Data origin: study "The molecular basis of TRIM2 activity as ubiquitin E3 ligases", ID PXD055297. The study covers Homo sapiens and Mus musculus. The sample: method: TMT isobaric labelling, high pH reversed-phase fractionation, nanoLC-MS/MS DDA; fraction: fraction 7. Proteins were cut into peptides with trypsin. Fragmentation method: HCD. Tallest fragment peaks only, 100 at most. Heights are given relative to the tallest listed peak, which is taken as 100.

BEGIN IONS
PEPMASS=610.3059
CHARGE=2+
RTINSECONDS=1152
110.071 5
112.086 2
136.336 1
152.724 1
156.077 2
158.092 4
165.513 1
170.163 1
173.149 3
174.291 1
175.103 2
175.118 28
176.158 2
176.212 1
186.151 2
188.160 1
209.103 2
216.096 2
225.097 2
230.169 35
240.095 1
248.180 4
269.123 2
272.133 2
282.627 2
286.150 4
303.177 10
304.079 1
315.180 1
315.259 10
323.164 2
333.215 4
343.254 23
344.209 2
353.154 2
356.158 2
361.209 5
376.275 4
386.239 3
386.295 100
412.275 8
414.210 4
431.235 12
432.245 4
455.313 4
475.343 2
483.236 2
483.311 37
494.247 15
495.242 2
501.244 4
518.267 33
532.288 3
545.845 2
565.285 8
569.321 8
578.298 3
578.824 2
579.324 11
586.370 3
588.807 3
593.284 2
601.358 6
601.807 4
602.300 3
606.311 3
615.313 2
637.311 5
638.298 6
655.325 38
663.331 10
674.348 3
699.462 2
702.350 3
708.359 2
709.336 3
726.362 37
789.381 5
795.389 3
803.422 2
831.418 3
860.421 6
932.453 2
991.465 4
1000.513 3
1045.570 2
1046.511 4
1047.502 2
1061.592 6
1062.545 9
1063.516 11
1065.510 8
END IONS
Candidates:
  [+229.1629]-LC[+47.9847]AHSQQR - probable, 90%
PTMs: a TMT 6/10/11-plex tag on the N-terminus and trioxidation on C2 | Molecular formula: C45[13C]4H83N16[15N]O17S | Calculated mass: 1218.5978 Da | Bond coverage: 7 of 7 | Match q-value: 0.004 | Precursor neutral mass: 1218.597 Da | Residues whose order the peaks leave open: none
Marked peaks: 110.071 (immonium H), 112.086 (immonium R-17), 158.092 (y1-17), 175.118 (y1), 230.169 (whole tag), 286.150 (y2-17), 303.177 (y2), 315.259 (a1), 343.254 (b1), 353.154 (int. HSQ), 414.210 (y3-17), 431.235 (y3), 494.247 (b2), 501.244 (y4-17), 518.267 (y4), 565.285 (b3), 637.311 (y5-18), 638.298 (y5-17), 655.325 (y5), 674.348 (a4), 702.350 (b4), 708.359 (y6-18), 709.336 (y6-17), 726.362 (y6), 789.381 (b5)